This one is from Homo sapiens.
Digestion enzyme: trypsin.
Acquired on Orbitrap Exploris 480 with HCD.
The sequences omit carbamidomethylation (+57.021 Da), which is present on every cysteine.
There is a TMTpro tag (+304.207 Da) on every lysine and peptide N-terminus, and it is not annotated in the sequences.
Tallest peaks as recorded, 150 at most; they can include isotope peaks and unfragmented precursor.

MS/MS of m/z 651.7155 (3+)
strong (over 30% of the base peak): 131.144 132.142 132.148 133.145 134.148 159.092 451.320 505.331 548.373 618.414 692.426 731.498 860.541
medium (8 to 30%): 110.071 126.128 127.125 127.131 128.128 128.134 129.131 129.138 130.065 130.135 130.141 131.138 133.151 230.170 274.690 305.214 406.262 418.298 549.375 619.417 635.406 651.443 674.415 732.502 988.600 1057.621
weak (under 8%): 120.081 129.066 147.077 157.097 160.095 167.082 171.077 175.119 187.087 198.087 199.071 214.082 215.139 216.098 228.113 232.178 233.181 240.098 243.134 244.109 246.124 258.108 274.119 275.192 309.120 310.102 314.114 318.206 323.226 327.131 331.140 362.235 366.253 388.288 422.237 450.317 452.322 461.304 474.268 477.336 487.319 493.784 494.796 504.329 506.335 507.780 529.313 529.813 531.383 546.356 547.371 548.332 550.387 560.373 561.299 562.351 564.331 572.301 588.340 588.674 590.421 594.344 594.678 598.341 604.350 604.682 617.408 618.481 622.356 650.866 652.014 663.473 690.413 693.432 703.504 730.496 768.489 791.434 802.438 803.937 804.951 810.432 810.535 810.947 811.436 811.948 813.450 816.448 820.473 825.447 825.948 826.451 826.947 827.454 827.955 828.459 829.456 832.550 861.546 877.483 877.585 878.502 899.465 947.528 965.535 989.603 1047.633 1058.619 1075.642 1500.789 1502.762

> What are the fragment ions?
y1 (451.320); y2 (548.373); y2(2+) (274.690); y3 (635.406); y3(2+) (318.206); y4 (692.426); y5 (878.502); y6 (965.535); b1 (406.262); b2 (505.331); b3 (618.414); b4 (731.498); b5 (860.541); b6 (988.600); y4-18 (674.415); y6-18 (947.528); y6-18(2+) (474.268); b2-18 (487.319); b7-18 (1057.621); a2 (477.336); a3 (590.421); a4 (703.504); a5 (832.550); internal QS-18 (198.087); internal IE-28 (215.139); internal QS (216.098); internal EQ-18 (240.098); internal IE (243.134); internal WG (244.109); internal SW-28 (246.124); internal EQ (258.108); internal SW (274.119); internal SWG (331.140); W immonium (159.092); tag ion (305.214); reporter ion (126.128); reporter ion (127.125); reporter ion (127.131); reporter ion (128.128); reporter ion (128.134); reporter ion (129.131); reporter ion (129.138); reporter ion (130.135); reporter ion (130.141); reporter ion (131.138); reporter ion (131.144); reporter ion (132.142); reporter ion (132.148); reporter ion (133.145); reporter ion (133.151); reporter ion (134.148); W immonium+i (160.095); y2(2+)+i (275.192); y1+i (452.322); b2+i (506.335); y2+i (549.375); b3+i (619.417); y4+i (693.432); b4+i (732.502); b5+i (861.546); b6+i (989.603); b7-18+i (1058.619)

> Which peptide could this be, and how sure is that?
TVIIEQSWGSPK - 0.99

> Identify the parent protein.
60 kDa heat shock protein, mitochondrial (HSPD1, P10809), residues 61 to 72.